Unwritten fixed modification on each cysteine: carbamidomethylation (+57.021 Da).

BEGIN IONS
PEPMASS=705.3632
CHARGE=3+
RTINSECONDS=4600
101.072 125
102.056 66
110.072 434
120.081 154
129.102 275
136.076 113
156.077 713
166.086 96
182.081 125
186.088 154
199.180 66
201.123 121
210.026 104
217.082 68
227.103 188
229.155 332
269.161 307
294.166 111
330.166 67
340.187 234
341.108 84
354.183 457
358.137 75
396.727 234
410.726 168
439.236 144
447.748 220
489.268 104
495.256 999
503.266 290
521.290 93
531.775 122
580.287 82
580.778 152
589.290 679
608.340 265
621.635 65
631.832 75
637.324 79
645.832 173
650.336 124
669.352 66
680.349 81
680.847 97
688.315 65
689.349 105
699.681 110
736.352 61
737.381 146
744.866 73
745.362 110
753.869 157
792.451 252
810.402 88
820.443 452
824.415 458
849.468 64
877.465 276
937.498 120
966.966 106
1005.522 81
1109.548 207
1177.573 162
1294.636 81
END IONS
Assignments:
y1: 156.077
y2: 269.161
y4: 495.256
y5: 608.340
y6: 737.381
y7: 824.415
y8: 937.498
y10: 1109.548
y12: 1294.636
b2: 294.166
b4: 521.290
b5: 650.336
b6²⁺: 354.183
b7: 820.443
b7²⁺: 410.726
b8: 877.465
b8²⁺: 439.236
b9: 1005.522
b9²⁺: 503.266
b10²⁺: 531.775
b11: 1177.573
b11²⁺: 589.290
b12²⁺: 645.832
b13²⁺: 689.349
b14²⁺: 753.869
b11-H2O²⁺: 580.287
b11-NH3²⁺: 580.778
b12-NH3²⁺: 637.324
b13-H2O²⁺: 680.349
b14-H2O²⁺: 744.866
b14-NH3²⁺: 745.362
a7: 792.451
a8: 849.468
parent-NH3³⁺: 699.681
internal GQ: 186.088
internal LS: 201.123
internal SE: 217.082
internal PE: 227.103
internal LSE: 330.166
internal ELP: 340.187
internal GQGD: 358.137
immonium Q: 101.072
immonium E: 102.056
immonium H: 110.072
b13-H2O²⁺ 13C: 680.847
First choice: HRINEGIGQGDLSELPELH (90%)
Modified residues: none
Calculated mass: 2113.0552 Da
Error: +5.9 ppm
Explained intensity: 80%
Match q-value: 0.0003
Taxon: Homo sapiens
Precursor neutral mass: 2113.068 Da
Specificity: one end was not made by the enzyme
Residues the ladder does not order: H1-R2, I3-N4, P16-E17

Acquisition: The sample was prepared from Homo sapiens. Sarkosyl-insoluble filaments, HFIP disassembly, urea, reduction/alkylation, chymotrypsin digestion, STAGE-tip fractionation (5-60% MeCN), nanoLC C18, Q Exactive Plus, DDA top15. The sample: material: prefrontal cortex, sarkosyl-insoluble filament extract; clinical group: FTLD-TDP type C; extract: sarkosyl-insoluble, chymotrypsin digest; fraction: 3. Protein cleavage by chymotrypsin. Setup: Q Exactive Plus, HCD.